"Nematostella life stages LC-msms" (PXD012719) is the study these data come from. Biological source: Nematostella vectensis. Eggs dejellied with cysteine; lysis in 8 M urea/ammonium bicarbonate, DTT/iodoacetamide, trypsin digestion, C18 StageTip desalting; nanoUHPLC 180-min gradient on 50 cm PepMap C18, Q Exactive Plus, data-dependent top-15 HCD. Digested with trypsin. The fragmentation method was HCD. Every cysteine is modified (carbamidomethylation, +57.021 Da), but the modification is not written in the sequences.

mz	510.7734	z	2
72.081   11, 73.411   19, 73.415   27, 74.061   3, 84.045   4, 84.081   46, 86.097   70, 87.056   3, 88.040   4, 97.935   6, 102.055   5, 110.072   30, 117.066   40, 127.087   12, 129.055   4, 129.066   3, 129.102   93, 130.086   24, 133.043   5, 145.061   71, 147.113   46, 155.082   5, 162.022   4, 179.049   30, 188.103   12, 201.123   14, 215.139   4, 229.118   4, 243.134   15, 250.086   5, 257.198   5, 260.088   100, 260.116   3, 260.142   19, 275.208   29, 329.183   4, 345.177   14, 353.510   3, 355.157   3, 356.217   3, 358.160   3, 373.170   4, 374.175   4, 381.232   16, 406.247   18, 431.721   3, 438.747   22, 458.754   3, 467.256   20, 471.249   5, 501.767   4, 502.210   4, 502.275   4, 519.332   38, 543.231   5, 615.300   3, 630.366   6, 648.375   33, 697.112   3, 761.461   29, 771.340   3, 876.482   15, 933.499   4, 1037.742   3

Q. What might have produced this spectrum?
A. SGDLELMKK - 99%

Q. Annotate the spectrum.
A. 147.113 = y(1), 275.208 = y(2), 406.247 = y(3), 519.332 = y(4), 648.375 = y(5), 761.461 = y(6), 381.232 = y(6)^2, 876.482 = y(7), 438.747 = y(7)^2, 933.499 = y(8), 467.256 = y(8)^2, 145.061 = b(2), 260.088 = b(3), 373.170 = b(4), 502.210 = b(5), 615.300 = b(6), 129.102 = y(1)-18, 130.086 = y(1)-17, 257.198 = y(2)-18, 630.366 = y(5)-18, 355.157 = b(4)-18, 117.066 = a(2), 345.177 = a(4), 501.767 = prec-18^2, 201.123 = internal DL-28, 215.139 = internal LE-28, 229.118 = internal DL, 243.134 = internal LE, 260.142 = internal MK, 356.217 = internal LEL, 358.160 = internal DLE, 374.175 = internal ELM, 84.045 = immonium E-18, 84.081 = immonium K-17, 86.097 = immonium L/I, 88.040 = immonium D, 102.055 = immonium E

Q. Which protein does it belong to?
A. Myotrophin (NEMVEDRAFT_v1g242297, A7S233), residues 10 to 18.

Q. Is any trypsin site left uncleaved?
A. The sequence shows 1: after K8.